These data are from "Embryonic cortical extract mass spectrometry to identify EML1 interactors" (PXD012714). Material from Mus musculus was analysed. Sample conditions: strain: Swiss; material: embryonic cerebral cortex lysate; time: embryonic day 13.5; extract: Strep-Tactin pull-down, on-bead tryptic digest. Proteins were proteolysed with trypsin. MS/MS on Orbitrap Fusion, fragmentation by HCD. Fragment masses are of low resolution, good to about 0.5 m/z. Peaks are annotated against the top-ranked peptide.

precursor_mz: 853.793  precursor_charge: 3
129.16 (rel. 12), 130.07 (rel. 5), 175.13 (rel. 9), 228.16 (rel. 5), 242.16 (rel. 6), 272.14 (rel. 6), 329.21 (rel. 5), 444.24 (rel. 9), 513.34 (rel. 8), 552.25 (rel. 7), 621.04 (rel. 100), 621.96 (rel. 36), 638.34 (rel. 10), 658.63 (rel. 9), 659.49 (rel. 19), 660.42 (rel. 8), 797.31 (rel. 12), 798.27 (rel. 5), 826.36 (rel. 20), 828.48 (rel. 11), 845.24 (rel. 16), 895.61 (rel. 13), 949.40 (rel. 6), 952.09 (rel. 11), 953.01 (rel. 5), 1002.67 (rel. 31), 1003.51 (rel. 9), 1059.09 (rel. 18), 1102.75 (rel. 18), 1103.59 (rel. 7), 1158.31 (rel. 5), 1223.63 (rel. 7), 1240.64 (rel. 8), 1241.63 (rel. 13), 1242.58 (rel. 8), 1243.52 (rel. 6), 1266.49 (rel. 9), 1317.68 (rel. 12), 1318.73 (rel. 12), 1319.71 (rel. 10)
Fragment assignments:
- y7, 828.48
- y15²⁺, 845.24
- y16²⁺ +T, 895.61
- y17²⁺ +L, 952.09
- y18²⁺ +T, 1002.67
- y19²⁺ +I, 1059.09
- y20²⁺ +S, 1102.75
- y22²⁺ +LQ, 1223.63
- b3 +GGL, 228.16
- b7²⁺, 329.21
- y1-H2O, 129.16
- b13-H2O, 1241.63
- b13-H2O²⁺, 621.04
- b13-H2O 13C, 1242.58
Proposed sequence: GGLQSITLTSSVDESQKPNTLKQK
Conf.: 90%
Modified residues: none
Molecular formula: C108H187N31O40
Theoretical neutral mass: 2558.3552 Da
Share of listed intensity explained: 51%
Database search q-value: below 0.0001
From protein: DNA-directed RNA polymerase, mitochondrial (Polrmt, Q8BKF1)
Residues: 1063-1086
Species: Mus musculus
Precursor neutral mass: 2558.357 Da
Residues the ladder does not order: S10-K17, P18-K24